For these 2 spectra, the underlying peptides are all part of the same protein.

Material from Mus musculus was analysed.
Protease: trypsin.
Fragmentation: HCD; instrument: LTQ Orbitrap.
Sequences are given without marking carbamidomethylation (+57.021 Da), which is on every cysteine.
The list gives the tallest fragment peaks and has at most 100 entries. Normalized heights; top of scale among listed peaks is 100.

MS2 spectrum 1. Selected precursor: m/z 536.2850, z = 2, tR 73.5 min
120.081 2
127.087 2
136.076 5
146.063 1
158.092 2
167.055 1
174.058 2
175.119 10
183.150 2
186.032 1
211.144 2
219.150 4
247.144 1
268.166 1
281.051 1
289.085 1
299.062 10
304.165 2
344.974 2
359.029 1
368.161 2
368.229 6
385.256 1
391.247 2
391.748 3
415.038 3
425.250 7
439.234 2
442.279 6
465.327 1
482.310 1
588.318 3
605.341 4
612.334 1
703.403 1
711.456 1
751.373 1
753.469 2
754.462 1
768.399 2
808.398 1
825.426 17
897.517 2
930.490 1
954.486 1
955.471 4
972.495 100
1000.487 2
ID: [Dimethyl]-AFGYYGPLR (90%)
Marked peaks: y8 972.495, y7 825.426, y1 175.119, y4-NH3 425.250, y3-NH3 368.229, y4 442.279, imm Y 136.076, a2 219.150, y5 605.341, y8-NH3 955.471, y5-NH3 588.318, int(PL-CO) 183.150, b3 304.165, int(PL) 211.144, imm F 120.081, y6 768.399, y1-NH3 158.092, int(FGY) 368.161, b2 247.144, y3 385.256, y7-NH3 808.398, int(GPL) 268.166, y6-NH3 751.373

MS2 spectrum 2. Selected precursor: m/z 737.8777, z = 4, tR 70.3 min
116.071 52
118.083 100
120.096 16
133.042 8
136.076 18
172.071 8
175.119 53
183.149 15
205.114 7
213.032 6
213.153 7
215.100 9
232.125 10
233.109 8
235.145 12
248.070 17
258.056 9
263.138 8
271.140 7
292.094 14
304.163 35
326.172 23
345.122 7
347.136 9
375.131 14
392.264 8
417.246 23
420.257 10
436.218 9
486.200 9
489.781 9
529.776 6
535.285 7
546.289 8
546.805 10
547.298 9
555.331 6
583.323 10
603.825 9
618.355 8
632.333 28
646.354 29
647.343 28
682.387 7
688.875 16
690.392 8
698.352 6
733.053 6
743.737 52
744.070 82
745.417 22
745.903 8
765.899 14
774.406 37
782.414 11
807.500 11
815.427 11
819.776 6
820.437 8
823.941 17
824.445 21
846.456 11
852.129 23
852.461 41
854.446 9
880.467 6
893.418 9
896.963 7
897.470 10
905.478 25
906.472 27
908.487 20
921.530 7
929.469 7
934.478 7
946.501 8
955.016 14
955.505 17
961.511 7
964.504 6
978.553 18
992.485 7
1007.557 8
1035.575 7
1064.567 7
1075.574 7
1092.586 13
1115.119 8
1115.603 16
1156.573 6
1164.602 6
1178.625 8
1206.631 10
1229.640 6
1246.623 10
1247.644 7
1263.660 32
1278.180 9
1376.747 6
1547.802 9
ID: [Dimethyl:2H(4)]-DSCPLDCK[Dimethyl:2H(4)]VYVGNLGNNGNK[Dimethyl:2H(4)]TELER (90%)
Marked peaks: y19+++ isotope 744.070, y1 175.119, y19+++ 743.737, y22+++ isotope 852.461, y14++ 774.406, y2 304.163, y11 1263.660, int(PLDCK[Dimethyl:2H(4)]) 646.354, y5 647.343, y11++ 632.333, y16++ 905.478, int(PLD) 326.172, y3 417.246, y22+++ 852.129, int(PLDCK[Dimethyl:2H(4)]V) 745.417, y15++ isotope 824.445, y8 978.553, imm Y 136.076, int(SC) 248.070, y15++ 823.941, y12++ 688.875, a1 120.096, y17++ 955.016, y14-NH3++ 765.899, y9 1092.586, int(VY-CO) 235.145, y15-NH3++ 815.427, y6 807.500, int(CK[Dimethyl:2H(4)]VY) 583.323, y16-NH3++ isotope 897.470, y9++ 546.805, y10 1206.631, int(CK[Dimethyl:2H(4)]V) 420.257, y11-NH3 1246.623, y14 1547.802, int(DCK[Dimethyl:2H(4)]) 436.218, int(CPLD) 486.200, y10++ 603.825, y8++ 489.781, y17-NH3++ 946.501, y13++ 745.903, y18+++ 690.392, y4 546.289, imm C(cam) 133.042, int(GN) 172.071, int(VY) 263.138, y9-NH3 1075.574, y7 921.530, int(DCK[Dimethyl:2H(4)]V) 535.285, y16-NH3++ 896.963, int(VGN) 271.140, int(SCP) 345.122, y24+++ 934.478, y12 1376.747, y21+++ 819.776

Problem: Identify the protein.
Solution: Serine/arginine-rich splicing factor 3 (Srsf3, P84104).

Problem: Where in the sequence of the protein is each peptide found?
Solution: DSCPLDCKVYVGNLGNNGNKTELER (4-28), AFGYYGPLR (29-37).

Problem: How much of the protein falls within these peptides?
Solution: Of 164 residues, they cover 34 (21%).